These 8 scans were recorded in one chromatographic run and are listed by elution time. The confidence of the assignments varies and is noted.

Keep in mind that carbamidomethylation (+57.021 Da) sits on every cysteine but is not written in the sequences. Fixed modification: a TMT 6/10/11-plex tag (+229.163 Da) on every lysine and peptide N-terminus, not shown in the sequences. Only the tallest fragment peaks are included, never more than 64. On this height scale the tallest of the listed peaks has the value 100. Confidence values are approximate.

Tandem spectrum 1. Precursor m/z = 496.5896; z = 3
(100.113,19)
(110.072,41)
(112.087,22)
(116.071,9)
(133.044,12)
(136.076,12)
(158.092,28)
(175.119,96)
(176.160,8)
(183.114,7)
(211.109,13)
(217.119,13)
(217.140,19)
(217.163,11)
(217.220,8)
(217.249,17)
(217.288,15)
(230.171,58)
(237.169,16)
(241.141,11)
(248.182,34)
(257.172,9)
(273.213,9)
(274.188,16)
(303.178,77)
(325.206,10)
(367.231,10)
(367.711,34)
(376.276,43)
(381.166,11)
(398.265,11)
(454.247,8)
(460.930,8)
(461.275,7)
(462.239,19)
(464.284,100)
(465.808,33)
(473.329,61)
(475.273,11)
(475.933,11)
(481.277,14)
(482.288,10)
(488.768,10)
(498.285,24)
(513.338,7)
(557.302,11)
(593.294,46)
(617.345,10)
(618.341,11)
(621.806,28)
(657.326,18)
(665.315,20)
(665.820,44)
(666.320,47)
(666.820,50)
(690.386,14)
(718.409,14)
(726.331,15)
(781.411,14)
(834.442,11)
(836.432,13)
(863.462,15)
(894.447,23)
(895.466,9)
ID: KCCYDGAR (very low, 35%)
Observed mass: 1486.747 Da
Fragment annotation: 175.119 [y1], 303.178 [y3], 454.247 [b3^2], 593.294 [b5^2], 621.806 [b6^2], 657.326 [b7^2], 158.092 [y1-NH3], 112.087 [imm. R-NH3], 133.044 [imm. C(cam)], 136.076 [imm. Y], 230.171 [cleaved tag]

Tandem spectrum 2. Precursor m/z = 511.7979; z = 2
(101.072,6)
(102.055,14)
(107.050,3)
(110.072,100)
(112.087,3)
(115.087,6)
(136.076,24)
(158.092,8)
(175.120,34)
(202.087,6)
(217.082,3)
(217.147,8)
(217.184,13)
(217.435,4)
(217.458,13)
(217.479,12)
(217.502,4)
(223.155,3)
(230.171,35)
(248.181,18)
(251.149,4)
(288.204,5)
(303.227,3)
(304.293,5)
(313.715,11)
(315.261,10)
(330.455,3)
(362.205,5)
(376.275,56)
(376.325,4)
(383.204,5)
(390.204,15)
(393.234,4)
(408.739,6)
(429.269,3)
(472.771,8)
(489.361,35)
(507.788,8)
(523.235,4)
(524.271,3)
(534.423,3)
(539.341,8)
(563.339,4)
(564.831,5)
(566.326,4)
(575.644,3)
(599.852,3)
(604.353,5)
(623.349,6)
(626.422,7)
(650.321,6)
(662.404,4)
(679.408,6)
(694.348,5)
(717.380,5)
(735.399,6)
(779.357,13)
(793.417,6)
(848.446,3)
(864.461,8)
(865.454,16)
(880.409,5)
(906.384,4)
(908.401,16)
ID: VTMSSIR (low, 40%)
Observed mass: 1021.581 Da
Fragment annotation: 175.120 [y1], 288.204 [y2], 694.348 [y6], 735.399 [b5], 158.092 [y1-NH3], 717.380 [b5-H2O], 112.087 [imm. R-NH3], 230.171 [cleaved tag]

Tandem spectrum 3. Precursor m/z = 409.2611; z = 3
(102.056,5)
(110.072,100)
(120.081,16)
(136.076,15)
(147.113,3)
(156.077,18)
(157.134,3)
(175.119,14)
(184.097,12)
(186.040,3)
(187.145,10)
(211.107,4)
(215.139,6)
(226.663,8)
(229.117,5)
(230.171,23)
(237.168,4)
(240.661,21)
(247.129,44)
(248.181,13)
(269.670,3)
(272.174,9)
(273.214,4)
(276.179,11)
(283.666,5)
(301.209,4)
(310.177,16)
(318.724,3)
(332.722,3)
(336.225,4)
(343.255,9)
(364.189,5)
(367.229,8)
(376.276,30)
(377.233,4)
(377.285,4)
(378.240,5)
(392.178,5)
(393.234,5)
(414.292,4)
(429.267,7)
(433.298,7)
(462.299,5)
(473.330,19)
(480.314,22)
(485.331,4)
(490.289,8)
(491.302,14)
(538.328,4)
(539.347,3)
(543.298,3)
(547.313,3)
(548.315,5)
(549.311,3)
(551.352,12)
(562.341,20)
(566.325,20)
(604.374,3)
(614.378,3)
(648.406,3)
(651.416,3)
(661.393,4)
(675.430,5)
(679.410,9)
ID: LHALADK (fairly high, 85%)
Theoretical neutral mass: 1224.7596 Da; Explained intensity: 42%; Observed mass: 1224.761 Da
Fragment annotation: 376.276 [y1], 491.302 [y2], 562.341 [y3], 675.430 [y4], 343.255 [b1], 480.314 [b2], 240.661 [b2^2], 551.352 [b3], 276.179 [b3^2], 332.722 [b4^2], 462.299 [b2-H2O], 110.072 [imm. H], 230.171 [cleaved tag]

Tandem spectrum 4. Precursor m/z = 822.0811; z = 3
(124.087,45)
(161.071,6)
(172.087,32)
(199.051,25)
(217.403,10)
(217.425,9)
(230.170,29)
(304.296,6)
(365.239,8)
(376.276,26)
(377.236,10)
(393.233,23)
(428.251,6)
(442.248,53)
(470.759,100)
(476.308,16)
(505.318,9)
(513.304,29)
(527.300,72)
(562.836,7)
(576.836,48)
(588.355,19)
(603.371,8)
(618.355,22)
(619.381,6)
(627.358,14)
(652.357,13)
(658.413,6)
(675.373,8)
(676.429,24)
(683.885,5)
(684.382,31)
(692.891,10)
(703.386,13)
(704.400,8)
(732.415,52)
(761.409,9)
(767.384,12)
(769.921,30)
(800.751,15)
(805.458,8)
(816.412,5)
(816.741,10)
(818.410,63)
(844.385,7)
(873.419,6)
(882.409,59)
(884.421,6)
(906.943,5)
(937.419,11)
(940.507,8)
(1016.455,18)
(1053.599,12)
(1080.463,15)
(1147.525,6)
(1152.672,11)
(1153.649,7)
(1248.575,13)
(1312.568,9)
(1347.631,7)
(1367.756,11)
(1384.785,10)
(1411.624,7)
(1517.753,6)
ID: no confident match
Observed mass: 2463.221 Da

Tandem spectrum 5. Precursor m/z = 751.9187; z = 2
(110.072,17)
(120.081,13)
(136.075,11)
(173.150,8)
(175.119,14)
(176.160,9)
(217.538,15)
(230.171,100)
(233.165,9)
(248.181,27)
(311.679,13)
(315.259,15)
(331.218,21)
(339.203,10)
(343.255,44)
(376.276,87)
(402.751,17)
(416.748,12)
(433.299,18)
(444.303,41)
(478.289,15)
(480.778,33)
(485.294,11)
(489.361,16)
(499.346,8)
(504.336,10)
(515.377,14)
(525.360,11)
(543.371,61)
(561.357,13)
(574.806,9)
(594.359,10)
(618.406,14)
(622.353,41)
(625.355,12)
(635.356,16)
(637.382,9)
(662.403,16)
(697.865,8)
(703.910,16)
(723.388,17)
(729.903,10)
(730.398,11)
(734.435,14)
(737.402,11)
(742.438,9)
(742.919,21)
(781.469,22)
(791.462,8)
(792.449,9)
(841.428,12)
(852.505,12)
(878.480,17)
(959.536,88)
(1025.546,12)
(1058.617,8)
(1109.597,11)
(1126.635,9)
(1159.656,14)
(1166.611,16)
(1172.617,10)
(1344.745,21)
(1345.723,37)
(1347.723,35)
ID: TPGSLGDPAFRR (low, 40%)
Observed mass: 1501.823 Da
Fragment annotation: 175.119 [y1], 478.289 [y3], 331.218 [b1], 485.294 [b3], 1025.546 [b9], 1172.617 [b10], 742.919 [precursor-H2O^2], 120.081 [imm. F], 230.171 [cleaved tag]
Likely interfering peptide: LTVPQVSGDK, charge 2, m/z 751.46; its peaks: 376.276 [y1], 444.303 [b2], 543.371 [b3], 635.356 [y4], 959.536 [y7], 1126.635 [b9], 1159.656 [y9]

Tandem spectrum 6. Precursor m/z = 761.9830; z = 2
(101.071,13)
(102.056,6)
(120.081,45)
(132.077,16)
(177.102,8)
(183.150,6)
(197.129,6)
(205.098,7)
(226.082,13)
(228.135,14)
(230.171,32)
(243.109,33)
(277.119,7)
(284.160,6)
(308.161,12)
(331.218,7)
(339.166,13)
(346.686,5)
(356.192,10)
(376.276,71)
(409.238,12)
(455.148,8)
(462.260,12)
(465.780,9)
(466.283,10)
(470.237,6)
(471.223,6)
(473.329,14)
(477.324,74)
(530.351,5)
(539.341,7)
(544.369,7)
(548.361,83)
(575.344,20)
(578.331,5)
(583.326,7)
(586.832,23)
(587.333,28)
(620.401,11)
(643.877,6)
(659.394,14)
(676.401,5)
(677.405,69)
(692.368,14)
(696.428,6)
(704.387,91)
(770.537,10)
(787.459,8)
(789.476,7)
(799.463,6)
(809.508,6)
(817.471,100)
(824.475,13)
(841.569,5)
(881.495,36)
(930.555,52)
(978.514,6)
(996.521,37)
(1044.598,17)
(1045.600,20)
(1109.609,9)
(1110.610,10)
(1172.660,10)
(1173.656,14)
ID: unidentified
Observed mass: 1521.951 Da
A peptide near this m/z would explain some peaks: TMLELLNQLDGFEATK, charge 3, m/z 761.09; its peaks: 376.276 [y1], 462.260 [b2], 477.324 [y2], 548.361 [y3], 575.344 [b3], 677.405 [y4], 704.387 [b4], 817.471 [b5], 824.475 [y5], 881.495 [y6], 930.555 [b6], 996.521 [y7], 1044.598 [b7], 1109.609 [y8], 1172.660 [b8]

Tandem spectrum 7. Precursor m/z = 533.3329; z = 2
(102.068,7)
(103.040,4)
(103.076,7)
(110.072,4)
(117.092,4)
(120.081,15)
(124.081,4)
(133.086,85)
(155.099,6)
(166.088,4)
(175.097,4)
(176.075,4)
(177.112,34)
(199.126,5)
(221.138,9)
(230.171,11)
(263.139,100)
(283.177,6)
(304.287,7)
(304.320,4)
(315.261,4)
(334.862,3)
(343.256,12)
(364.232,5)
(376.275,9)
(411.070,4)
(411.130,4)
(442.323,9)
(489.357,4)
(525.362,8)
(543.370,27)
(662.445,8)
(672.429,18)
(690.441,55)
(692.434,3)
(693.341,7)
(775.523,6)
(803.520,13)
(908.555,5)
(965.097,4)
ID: no peptide assigned
Observed mass: 1064.651 Da

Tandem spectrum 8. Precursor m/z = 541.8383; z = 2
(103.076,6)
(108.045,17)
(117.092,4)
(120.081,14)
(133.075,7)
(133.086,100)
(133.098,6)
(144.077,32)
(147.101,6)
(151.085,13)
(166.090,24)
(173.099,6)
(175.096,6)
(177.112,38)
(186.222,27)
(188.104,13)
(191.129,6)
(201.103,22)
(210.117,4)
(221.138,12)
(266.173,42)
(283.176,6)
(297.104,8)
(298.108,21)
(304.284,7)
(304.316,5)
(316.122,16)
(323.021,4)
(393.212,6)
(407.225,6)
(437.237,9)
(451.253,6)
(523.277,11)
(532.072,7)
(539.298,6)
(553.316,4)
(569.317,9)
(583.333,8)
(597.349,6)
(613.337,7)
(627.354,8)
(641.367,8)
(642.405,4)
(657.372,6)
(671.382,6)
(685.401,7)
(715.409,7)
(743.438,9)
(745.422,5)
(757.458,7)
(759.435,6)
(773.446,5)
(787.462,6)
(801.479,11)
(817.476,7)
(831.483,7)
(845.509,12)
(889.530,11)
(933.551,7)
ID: none found
Observed mass: 1081.662 Da

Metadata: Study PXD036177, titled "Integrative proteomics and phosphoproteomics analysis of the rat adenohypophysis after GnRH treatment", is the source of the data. In terms of species, the sample is from Rattus norvegicus. The study asks how gonadotropin-releasing hormone (GnRH) stimulation changes protein abundance and protein phosphorylation in the rat adenohypophysis, in relation to FSH synthesis and secretion. Male rats received a GnRH analog (gonadorelin) or served as negative controls, three pooled replicates per group. Samples were TMT-labelled, combined, fractionated by high-pH HPLC and analysed for the proteome and an IMAC-enriched phosphoproteome. Experimental condition: material: adenohypophysis; multiplexed conditions: negative control and GnRH (gonadorelin) treated. Proteolytic enzyme: trypsin. For these measurements the instrument was Q Exactive HF and fragmentation was done by HCD.